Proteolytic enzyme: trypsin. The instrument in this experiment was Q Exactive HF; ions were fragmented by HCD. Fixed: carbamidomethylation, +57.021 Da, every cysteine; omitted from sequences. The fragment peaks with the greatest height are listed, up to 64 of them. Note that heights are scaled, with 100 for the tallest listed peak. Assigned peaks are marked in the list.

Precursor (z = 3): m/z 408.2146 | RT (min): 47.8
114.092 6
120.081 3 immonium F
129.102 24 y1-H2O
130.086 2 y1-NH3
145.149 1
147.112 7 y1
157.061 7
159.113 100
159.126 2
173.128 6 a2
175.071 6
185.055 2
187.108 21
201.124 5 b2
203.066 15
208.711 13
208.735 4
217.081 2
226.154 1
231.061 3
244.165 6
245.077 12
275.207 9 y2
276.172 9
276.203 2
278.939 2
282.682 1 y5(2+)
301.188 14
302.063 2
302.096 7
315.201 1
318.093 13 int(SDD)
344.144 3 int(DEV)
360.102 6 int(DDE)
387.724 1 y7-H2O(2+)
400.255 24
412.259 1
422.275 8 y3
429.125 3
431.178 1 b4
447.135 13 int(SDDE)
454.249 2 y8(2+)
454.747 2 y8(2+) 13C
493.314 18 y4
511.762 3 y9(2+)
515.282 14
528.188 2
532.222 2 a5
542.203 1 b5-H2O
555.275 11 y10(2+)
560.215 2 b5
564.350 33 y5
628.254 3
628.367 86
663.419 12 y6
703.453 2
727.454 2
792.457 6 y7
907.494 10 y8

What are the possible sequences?
ISDDEVAAFKK 99%
Apparently also in the isolation window: SVIDVGPK, charge 2, m/z 407.74; its peaks: b2 187.108, y2 244.165, y3 301.188, y4 400.255, y5 515.282, y6 628.367